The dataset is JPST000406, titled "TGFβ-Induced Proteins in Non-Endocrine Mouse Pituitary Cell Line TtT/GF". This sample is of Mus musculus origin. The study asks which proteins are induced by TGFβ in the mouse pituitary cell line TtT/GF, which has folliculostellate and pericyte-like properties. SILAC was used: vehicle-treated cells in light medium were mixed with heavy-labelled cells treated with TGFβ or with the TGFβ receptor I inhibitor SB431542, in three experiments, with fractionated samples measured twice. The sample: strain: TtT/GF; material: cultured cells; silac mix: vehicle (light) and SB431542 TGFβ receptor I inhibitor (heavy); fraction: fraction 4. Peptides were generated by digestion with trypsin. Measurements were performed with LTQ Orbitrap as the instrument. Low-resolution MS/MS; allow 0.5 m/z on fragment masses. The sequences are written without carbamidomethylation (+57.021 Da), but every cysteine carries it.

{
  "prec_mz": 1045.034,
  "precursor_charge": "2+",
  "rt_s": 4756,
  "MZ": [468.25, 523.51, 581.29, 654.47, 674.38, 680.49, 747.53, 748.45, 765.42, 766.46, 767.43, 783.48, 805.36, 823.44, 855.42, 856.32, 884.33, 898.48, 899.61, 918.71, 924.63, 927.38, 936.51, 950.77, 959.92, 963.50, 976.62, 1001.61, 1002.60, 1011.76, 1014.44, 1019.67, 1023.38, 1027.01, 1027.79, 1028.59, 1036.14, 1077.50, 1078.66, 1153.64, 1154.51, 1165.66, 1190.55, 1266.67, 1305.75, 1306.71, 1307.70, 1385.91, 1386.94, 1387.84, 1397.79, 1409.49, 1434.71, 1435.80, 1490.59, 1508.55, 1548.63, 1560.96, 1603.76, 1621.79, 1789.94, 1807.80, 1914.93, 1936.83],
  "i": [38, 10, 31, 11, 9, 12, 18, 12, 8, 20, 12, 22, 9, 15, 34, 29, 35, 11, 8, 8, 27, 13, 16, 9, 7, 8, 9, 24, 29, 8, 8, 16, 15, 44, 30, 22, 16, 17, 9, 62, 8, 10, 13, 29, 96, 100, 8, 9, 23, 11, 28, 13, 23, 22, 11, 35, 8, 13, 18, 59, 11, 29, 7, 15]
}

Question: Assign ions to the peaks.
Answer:
y3+: 468.25
y4+: 581.29
b7-H2O+: 674.38
y5+: 680.49
b8-H2O+: 805.36
b8+: 823.44
y7+: 924.63
b9+: 936.51
y16++: 959.92
b10-H2O+: 1019.67
precursor-H2O++: 1036.14
y9+: 1153.64
y9+ M+1: 1154.51
b11+: 1165.66
y10+: 1266.67
y11+: 1397.79
b13+: 1409.49
b14-H2O+: 1490.59
b14+: 1508.55
y12+: 1560.96
b15-H2O+: 1603.76
b15+: 1621.79
b16-H2O+: 1789.94
b16+: 1807.80
b17+: 1936.83

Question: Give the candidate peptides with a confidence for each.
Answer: AVIGSTYMLTQDEVLWEK[+6.0201] (prob. 0.99)

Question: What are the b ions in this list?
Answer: b8, b9, b11, b13, b14, b15, b16 and b17.

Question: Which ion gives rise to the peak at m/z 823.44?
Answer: That's b8+ at m/z 823.44, in other words the first 8 residues (AVIGSTYM), charge 1+.

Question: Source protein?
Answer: Major vault protein (Mvp, Q9EQK5), residues 400 to 417.

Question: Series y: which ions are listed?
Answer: y3, y4, y5, y7, y9, y10, y11, y12 and y16.